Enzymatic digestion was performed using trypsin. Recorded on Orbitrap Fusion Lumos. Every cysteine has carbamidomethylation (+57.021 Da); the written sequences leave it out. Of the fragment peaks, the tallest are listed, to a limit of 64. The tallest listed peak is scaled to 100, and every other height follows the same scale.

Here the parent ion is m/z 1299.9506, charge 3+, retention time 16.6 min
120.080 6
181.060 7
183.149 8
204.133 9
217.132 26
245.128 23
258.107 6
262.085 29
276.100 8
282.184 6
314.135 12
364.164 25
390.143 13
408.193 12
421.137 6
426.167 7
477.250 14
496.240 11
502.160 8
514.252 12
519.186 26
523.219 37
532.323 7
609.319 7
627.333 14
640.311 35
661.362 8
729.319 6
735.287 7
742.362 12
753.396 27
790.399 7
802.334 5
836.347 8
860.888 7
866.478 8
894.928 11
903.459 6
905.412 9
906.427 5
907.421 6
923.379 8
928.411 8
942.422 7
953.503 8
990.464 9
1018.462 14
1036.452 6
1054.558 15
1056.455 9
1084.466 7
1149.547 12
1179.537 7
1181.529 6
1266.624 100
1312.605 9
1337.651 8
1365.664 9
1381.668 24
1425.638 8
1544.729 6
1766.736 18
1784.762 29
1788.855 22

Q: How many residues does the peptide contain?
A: Its length is 34 residues.

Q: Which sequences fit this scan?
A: NM[Oxidation]QEPIALHEMDTSNGVLLPFYDPDTSIIYLCGK
How sure: near certain

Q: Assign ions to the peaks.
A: immonium F 120.080, y2 204.133, int. PF-CO 217.132, int. PF 245.128, int. QE 258.107, b2 262.085, int. M[Oxidation]Q 276.100, int. PDT 314.135, y3 364.164, b3 390.143, int. PFY 408.193, int. FYD 426.167, y4 477.250, b4-NH3 502.160, int. PDTSI 514.252, b4 519.186, int. PFYD 523.219, int. PIALH 532.323, int. PDTSII 627.333, y5 640.311, int. PIALHE 661.362, b6 729.319, y6 753.396, y7 866.478, y15++ 894.928, b17++ 942.422, y8 953.503, y9 1054.558, b10 1179.537, y11 1266.624, y12 1381.668, y13 1544.729, b16-H2O 1766.736, b16 1784.762, y15 1788.855

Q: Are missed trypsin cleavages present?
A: No site was missed.

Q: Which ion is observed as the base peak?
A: m/z 1266.624, ion y11, the last 11 residues (PDTSIIYLCGK), charge 1+.

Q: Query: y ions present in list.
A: y2, y3, y4, y5, y6, y7, y8, y9, y11, y12, y13 and y15.